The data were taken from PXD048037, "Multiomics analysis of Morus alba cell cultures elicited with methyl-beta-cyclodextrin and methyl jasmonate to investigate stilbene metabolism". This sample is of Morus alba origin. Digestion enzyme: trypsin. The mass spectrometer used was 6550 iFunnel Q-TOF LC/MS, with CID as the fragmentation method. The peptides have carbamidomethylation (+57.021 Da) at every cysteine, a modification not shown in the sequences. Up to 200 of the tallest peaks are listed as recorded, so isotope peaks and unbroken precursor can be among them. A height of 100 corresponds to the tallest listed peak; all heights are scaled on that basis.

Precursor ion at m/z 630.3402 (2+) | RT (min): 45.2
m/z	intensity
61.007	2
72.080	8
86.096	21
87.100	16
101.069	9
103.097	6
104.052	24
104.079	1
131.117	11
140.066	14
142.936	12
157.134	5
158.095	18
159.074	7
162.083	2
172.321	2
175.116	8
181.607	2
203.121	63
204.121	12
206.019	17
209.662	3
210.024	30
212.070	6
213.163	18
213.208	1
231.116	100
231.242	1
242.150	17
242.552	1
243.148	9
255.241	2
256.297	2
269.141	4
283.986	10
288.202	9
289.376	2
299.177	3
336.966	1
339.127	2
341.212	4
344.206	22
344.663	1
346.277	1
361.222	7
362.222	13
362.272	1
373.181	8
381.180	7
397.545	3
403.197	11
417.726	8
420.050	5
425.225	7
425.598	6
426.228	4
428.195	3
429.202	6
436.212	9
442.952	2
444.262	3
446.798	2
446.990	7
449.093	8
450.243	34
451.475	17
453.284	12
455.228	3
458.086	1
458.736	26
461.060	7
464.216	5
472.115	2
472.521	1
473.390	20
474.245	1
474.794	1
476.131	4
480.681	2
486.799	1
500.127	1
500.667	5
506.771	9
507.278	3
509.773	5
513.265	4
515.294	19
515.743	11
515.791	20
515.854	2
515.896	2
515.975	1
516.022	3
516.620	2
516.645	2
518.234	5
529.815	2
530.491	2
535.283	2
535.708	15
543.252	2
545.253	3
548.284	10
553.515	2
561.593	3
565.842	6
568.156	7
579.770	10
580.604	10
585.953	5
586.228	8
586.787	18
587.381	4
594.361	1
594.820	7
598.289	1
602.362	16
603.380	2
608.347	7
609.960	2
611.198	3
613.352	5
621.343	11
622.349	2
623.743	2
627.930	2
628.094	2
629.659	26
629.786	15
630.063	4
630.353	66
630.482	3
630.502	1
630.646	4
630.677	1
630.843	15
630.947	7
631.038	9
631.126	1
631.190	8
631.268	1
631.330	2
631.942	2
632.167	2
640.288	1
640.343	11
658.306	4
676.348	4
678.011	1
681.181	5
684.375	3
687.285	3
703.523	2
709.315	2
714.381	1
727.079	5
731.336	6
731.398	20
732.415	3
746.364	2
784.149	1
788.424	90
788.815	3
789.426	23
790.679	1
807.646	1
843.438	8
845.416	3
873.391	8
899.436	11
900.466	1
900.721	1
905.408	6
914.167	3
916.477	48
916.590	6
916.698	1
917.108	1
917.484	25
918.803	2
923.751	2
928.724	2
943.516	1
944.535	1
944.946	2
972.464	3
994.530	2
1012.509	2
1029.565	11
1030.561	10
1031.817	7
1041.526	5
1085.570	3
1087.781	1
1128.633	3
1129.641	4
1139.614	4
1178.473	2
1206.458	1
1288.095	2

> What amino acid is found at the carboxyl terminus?
Arginine, R.

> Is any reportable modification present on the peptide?
No, none.

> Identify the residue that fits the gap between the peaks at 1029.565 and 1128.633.
The distance between the peaks is 99.068, which fits the residue mass of valine (V), 99.068.

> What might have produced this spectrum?
1. MVIQGESGAVIR, 99%

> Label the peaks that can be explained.
m/z 175.116: y1+
m/z 288.202: y2+
m/z 602.362: y6+
m/z 731.398: y7+
m/z 788.424: y8+
m/z 916.477: y9+
m/z 458.736: y9++
m/z 1029.565: y10+
m/z 515.294: y10++
m/z 1128.633: y11+
m/z 231.116: b2+
m/z 344.206: b3+
m/z 972.464: b10+
m/z 1085.570: b11+
m/z 158.095: y1-NH3+
m/z 714.381: y7-NH3+
m/z 506.771: y10-NH3++
m/z 455.228: b4-NH3+
m/z 203.121: a2+
m/z 621.343: precursor-H2O++
m/z 242.150: int(IQ)
m/z 72.080: immonium V
m/z 86.096: immonium L/I
m/z 104.052: immonium M
m/z 515.791: y10++ 13C
m/z 789.426: y8+ 13C
m/z 1030.561: y10+ 13C
m/z 1129.641: y11+ 13C

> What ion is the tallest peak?
You are looking at b2+ at m/z 231.116, which corresponds to the first 2 residues (MV), charge 1+.

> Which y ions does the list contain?
y1, y2, y6, y7, y8, y9, y10 and y11.

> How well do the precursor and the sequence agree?
Calculated m/z 630.3425 implies an error of -3.6 ppm.

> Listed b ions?
b2, b3, b10 and b11.